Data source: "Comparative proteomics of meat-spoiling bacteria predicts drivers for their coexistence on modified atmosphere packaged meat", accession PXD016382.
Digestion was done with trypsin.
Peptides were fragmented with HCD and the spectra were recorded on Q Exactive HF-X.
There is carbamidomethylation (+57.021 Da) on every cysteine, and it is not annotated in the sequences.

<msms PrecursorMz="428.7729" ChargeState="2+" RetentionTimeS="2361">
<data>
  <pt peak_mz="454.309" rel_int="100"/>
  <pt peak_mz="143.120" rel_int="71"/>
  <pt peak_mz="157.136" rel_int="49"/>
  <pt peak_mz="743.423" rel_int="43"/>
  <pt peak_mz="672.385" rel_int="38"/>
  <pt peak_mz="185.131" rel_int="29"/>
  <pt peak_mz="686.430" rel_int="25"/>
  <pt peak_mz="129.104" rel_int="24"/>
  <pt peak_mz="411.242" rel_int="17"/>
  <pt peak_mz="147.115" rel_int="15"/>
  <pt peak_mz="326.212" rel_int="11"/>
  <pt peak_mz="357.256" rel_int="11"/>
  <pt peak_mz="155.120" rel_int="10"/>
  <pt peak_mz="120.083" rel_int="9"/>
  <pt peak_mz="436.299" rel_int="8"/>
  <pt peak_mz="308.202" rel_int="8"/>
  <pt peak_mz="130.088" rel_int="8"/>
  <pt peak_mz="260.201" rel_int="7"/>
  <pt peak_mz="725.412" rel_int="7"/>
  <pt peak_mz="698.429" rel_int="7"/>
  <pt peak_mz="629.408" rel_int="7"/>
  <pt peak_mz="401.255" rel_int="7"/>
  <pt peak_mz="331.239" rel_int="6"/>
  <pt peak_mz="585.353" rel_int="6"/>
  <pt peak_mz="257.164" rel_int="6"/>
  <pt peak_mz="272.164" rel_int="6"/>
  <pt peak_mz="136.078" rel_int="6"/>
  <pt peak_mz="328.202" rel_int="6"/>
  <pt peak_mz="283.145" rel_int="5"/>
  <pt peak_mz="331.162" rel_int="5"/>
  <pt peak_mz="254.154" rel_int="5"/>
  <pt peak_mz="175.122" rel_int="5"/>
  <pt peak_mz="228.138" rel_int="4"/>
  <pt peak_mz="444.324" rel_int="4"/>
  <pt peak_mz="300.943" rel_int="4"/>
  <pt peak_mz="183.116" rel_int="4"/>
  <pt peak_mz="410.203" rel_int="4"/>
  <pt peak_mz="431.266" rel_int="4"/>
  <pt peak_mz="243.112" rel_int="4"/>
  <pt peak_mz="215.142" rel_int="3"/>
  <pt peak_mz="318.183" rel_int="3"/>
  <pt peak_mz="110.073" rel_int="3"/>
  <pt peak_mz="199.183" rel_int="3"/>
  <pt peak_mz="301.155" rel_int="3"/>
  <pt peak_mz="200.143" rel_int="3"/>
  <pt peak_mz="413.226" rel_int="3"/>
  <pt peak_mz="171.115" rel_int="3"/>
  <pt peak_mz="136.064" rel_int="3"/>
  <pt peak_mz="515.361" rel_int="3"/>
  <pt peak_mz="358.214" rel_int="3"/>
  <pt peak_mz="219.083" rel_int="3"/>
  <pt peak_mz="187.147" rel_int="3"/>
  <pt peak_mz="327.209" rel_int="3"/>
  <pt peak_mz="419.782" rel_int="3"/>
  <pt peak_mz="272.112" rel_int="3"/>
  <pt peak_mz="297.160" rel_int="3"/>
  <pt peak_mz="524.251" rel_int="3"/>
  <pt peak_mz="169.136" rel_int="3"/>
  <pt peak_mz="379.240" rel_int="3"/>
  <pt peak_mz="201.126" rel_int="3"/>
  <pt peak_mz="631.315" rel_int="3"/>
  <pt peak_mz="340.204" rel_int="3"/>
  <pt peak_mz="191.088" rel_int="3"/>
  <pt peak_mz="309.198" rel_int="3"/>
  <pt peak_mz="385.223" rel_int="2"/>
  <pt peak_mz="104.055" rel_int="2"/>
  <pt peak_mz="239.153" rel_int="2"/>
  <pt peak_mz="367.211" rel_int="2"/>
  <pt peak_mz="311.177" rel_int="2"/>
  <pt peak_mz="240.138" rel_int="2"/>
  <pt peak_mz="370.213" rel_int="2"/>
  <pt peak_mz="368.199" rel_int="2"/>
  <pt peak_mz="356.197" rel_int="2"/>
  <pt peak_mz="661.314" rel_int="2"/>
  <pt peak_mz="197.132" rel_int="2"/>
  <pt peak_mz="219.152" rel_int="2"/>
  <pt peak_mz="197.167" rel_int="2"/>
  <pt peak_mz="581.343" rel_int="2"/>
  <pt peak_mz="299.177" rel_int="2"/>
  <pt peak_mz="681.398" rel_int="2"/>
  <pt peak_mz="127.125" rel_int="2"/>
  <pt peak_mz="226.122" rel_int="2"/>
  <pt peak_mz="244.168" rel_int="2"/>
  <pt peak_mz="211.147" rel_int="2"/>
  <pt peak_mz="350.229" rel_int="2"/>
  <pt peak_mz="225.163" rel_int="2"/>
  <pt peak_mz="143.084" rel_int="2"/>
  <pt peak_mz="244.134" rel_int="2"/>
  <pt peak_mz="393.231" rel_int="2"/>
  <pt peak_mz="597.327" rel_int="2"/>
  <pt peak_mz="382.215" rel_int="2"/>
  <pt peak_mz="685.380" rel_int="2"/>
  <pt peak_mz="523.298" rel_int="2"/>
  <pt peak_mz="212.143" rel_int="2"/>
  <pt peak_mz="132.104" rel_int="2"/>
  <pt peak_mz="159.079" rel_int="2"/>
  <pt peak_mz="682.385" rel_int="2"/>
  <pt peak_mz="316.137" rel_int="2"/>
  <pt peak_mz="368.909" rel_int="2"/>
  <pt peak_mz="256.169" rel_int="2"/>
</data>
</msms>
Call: QVVQAAIK
Confidence: fairly high
Other candidates: none found
Modified residues: none | Share of listed intensity explained: 11% | Bonds covered: 5 of 7 | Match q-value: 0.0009 | Precursor neutral mass: 855.531 Da | Order taken from the database: Q1-V2, Q4-A5
What each peak is:
* 147.115 = y1
* 260.201 = y2
* 331.239 = y3
* 629.408 = y6
* 228.138 = b2
* 327.209 = b3
* 129.104 = y1-H2O
* 130.088 = y1-NH3
* 309.198 = b3-H2O
* 200.143 = a2